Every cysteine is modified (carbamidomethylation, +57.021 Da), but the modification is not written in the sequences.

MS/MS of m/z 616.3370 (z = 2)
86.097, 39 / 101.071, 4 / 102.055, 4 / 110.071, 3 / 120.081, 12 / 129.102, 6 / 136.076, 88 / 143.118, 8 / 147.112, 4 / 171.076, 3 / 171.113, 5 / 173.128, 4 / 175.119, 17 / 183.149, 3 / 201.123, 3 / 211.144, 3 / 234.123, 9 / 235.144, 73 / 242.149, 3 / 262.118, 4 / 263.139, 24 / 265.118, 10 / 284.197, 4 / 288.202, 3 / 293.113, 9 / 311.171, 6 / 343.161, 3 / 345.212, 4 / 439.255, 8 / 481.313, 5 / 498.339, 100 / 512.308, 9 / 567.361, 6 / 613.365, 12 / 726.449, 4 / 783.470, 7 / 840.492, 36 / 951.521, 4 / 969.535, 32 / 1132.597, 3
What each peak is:
ion	m/z
y1 +R	175.119
y2 +L	288.202
y4 +PI	498.339
y5 +D	613.365
y6 +I	726.449
y7 +G	783.470
y8 +G	840.492
y9 +E	969.535
y10 +Y	1132.597
b2 +VY	263.139
y4-NH3	481.313
y9-H2O	951.521
a2	235.144
internal GI-CO	143.118
internal GI	171.113
internal PI-CO	183.149
internal PI	211.144
internal YE-CO	265.118
internal YE	293.113
internal GGID	343.161
internal IDPI	439.255
immonium L/I	86.097
immonium E	102.055
immonium Y	136.076
Proposed sequence: VYEGGIDPILR, 0.99
Chemical formula: C56H90N14O17; Backbone bonds with an ion: 9 of 10; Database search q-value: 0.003; Source protein: Eosinophil peroxidase (EPX, P11678); Protein positions: 510-520; Organism: Homo sapiens; Precursor neutral mass: 1230.659 Da; Order not shown by the fragments: P8-I9

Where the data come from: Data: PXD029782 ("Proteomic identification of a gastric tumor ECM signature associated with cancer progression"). Sampled organism(s): Homo sapiens. The study characterizes the extracellular matrix proteome of human gastric mucosa to find ECM remodeling linked to gastric cancer. Tissue from nine gastric adenocarcinoma patients (tumor, normal mucosa about 1 cm away and normal mucosa about 5 cm away) was decellularized and analysed by label-free quantitative proteomics. Recorded for this sample: material: normal distant gastric mucosa ECM (decellularized); clinical group: gastric adenocarcinoma patient. Proteolysis: trypsin. Instrument: Q Exactive (fragmentation by HCD).